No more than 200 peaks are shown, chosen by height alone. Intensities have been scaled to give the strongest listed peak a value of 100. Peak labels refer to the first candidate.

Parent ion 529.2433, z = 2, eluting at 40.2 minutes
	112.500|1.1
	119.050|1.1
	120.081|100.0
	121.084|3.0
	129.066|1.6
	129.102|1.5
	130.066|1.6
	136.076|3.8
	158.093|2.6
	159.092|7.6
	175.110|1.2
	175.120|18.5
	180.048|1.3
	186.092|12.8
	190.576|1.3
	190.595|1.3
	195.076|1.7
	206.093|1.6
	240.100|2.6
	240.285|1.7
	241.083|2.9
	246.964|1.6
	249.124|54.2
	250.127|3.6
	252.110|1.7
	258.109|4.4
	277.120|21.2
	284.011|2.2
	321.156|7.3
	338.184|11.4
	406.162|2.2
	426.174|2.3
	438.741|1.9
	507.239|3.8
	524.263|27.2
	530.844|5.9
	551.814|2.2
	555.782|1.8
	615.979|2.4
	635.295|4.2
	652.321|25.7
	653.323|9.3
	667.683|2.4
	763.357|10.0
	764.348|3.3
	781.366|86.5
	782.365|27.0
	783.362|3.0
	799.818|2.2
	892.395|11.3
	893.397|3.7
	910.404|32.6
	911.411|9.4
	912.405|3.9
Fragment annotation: 120.081 immonium F, 121.084 immonium F 13C, 136.076 immonium Y, 158.093 y1-NH3, 159.092 immonium W, 175.120 y1, 240.100 int EQ-H2O, 249.124 a2, 250.127 a2 13C, 258.109 int EQ, 277.120 b2, 321.156 y2-NH3, 338.184 y2, 406.162 b3, 507.239 y3-NH3, 524.263 y3, 635.295 y4-NH3, 652.321 y4, 653.323 y4 13C, 763.357 y5-H2O, 781.366 y5, 782.365 y5 13C, 783.362 y5 13C2, 892.395 y6-H2O, 893.397 y6-H2O 13C, 910.404 y6, 911.411 y6 13C
Peptide call: FEEQWYR
Reliability: 99%
Chemical formula: C50H64N12O14
Precursor error: +5.2 ppm
Matched intensity: 88%
Taxon: Homo sapiens
Neutral mass: 1056.472 Da
Order not fixed by the main ion series: none

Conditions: organism=Homo sapiens. Fragmentation: HCD.